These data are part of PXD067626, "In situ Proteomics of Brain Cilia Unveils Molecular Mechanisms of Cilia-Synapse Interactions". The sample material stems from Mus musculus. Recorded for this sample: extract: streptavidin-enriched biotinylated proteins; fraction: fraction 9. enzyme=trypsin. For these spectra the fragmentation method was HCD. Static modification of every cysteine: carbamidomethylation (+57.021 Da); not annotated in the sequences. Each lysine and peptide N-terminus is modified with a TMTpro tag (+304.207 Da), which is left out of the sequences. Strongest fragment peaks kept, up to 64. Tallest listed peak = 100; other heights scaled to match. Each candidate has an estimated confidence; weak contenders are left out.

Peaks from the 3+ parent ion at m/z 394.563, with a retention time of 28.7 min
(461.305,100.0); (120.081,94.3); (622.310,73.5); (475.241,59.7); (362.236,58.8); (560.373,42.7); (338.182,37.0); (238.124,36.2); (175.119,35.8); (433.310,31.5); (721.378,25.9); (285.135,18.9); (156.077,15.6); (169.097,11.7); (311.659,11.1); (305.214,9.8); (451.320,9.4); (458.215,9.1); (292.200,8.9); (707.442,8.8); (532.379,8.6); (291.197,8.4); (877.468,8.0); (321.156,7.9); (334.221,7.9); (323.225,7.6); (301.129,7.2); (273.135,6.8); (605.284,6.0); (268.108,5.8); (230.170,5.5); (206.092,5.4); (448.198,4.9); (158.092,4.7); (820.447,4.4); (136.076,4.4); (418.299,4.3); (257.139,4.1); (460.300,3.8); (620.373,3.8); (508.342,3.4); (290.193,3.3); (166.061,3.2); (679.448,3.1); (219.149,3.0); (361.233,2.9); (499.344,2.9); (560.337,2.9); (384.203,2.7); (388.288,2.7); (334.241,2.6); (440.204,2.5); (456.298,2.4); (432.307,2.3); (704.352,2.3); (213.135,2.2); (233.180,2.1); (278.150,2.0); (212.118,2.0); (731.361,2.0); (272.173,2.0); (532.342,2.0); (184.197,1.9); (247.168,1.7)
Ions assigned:
120.081	imm F
136.076	imm Y
158.092	y1-NH3
175.119	y1
238.124	y3 2+
257.139	FH-CO internal
273.135	HY-CO internal
285.135	FH internal
301.129	HY internal
305.214	intact tag
311.659	y4 2+
321.156	y2-NH3
334.241	a1
338.182	y2
362.236	b1
384.203	VFH internal
433.310	a2
448.198	FHY internal
458.215	y3-NH3
461.305	b2
475.241	y3
532.379	a3
560.373	b3
605.284	y4-NH3
622.310	y4
679.448	a4
704.352	y5-NH3
707.442	b4
721.378	y5
820.447	y6
Top hit: GVVFHYR
Estimated probability: 99%
Not ruled out: none close
Chemical formula: C50[13C]7H85N13[15N]2O12; Calculated monoisotopic mass: 1180.6678 Da; Intensity explained: 82%; Bond coverage: 6 of 6; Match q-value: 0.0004; Peptide ends: one end was not made by the enzyme